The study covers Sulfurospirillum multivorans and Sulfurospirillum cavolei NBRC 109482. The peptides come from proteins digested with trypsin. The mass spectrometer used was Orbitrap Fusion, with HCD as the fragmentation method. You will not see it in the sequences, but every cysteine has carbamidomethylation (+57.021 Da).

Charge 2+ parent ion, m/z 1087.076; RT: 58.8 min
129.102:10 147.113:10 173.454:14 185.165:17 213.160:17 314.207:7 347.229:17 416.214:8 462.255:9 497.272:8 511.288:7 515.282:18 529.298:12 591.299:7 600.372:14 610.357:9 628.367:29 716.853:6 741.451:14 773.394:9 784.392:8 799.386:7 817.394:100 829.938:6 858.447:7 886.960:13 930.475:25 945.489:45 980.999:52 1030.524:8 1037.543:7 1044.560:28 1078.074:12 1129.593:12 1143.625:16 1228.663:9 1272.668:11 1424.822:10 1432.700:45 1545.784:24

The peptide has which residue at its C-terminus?
K, lysine.

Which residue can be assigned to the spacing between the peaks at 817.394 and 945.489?
The gap is 128.095, which matches lysine (K), residue mass 128.095.

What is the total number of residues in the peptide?
20 residues.

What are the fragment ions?
147.113 is y_1 +K | 347.229 is y_3 +SI | 462.255 is y_4 +D | 591.299 is y_5 +E | 817.394 is y_7 +PE | 945.489 is y_8 +K | 1044.560 is y_9 +V | 1143.625 is y_10 +V | 1272.668 is y_11 +E | 1432.700 is y_12 +C | 716.853 is y_12^2 | 1545.784 is y_13 +I | 773.394 is y_13^2 | 829.938 is y_14^2 +L | 858.447 is y_15^2 +G | 886.960 is y_16^2 +G | 930.475 is y_17^2 +S | 980.999 is y_18^2 +T | 1037.543 is y_19^2 +I | 213.160 is b_2 +VI | 314.207 is b_3 +T | 515.282 is b_6 +SGG | 628.367 is b_7 +L | 741.451 is b_8 +I | 1030.524 is b_10 +CE | 1129.593 is b_11 +V | 1228.663 is b_12 +V | 129.102 is y_1-H2O | 799.386 is y_7-H2O | 497.272 is b_6-H2O | 610.357 is b_7-H2O | 185.165 is a_2 | 600.372 is a_7 | 1078.074 is prec-H2O^2

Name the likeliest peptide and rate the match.
VITSGGLICEVVKPEEDSIK 99%

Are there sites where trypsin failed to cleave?
No.